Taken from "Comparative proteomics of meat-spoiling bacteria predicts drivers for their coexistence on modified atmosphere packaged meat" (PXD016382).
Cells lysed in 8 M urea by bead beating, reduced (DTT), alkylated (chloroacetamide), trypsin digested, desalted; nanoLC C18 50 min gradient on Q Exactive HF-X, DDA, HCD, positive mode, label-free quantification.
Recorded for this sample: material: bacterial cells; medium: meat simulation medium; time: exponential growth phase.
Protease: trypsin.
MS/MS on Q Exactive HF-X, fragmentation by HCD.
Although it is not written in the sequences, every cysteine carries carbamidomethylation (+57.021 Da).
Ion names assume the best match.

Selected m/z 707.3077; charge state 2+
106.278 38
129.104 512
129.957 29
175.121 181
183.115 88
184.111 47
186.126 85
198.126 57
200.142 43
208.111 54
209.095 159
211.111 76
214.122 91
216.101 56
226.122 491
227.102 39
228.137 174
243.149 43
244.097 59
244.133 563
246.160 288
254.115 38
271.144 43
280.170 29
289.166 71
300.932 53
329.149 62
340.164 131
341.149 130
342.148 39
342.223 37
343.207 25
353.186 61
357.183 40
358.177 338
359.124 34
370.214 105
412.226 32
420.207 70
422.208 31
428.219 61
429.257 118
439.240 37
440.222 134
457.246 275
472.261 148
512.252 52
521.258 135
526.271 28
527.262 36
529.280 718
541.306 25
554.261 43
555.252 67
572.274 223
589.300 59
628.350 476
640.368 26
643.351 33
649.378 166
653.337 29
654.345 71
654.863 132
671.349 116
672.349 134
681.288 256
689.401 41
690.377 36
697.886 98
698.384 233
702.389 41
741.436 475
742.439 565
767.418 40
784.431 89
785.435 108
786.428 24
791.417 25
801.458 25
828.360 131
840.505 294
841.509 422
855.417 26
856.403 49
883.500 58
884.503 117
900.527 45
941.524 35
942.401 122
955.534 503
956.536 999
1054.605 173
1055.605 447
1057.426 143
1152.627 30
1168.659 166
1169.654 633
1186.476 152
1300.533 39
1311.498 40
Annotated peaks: {"175.121": "y1", "289.166": "y2", "420.207": "y3", "521.258": "y4", "681.288": "y5", "341.149": "y5(2+)", "828.360": "y6", "942.401": "y7", "1057.426": "y8", "1186.476": "y9", "1300.533": "y10", "228.137": "b2", "357.183": "b3", "211.111": "b2-NH3", "200.142": "a2"}
Likeliest peptide: LNEDNFCTMNR
Estimated confidence: 90%
Modifications: only the fixed ones
Formula: C56H88N18O21S2
Share of listed intensity explained: 12%
Backbone bonds with an ion: 10 of 10
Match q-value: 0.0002
Species: Brochothrix thermosphacta
Order not shown by the fragments: none
Likely interfering peptide: DKNVDVIVGPEAR (2+, m/z 706.39): b2 244.133, y2 246.160, b3 358.177, b4 457.246, y4 472.261, y5 529.280, b5 572.274, y6 628.350, b6 671.349, y7 741.436, b7 784.431, y8 840.505, b8 883.500, y9 955.534, y10 1054.605